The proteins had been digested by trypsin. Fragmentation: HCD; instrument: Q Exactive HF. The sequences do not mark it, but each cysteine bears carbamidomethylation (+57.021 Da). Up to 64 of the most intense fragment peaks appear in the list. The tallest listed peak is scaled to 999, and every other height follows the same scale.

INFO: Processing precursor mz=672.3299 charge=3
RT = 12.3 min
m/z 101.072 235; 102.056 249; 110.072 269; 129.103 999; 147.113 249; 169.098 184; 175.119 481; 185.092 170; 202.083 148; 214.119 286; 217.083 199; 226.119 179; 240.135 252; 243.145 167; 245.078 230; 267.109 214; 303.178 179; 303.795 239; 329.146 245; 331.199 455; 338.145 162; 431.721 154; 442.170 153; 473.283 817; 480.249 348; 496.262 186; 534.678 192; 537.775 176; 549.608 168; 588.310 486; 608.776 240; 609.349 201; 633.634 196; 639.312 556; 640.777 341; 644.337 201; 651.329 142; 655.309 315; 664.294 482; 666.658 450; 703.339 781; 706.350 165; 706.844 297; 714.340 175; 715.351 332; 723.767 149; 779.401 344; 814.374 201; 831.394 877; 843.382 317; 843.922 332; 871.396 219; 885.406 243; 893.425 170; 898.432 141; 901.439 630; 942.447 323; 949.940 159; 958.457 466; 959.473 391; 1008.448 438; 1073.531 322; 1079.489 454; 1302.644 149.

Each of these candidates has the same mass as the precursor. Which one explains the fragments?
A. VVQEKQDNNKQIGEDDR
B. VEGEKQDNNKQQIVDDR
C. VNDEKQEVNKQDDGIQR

(C)

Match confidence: near certain
Fragment annotation:
y1: 175.119
y2: 303.178
y4: 473.283
y5: 588.310
y6: 703.339
y7: 831.394
y8++: 480.249
y9: 1073.531
y11++: 651.329
y12++: 715.351
y13++: 779.401
y14++: 843.922
y15++: 901.439
y16++: 958.457
y16+++: 639.312
b2: 214.119
b3: 329.146
b6: 714.340
b7: 843.382
b8: 942.447
y7-NH3: 814.374
y12-H2O++: 706.350
y12-NH3++: 706.844
y16-NH3++: 949.940
prec-NH3+++: 666.658
internal DE-CO: 217.083
internal NK: 243.145
internal DE: 245.078
Q immonium: 101.072
E immonium: 102.056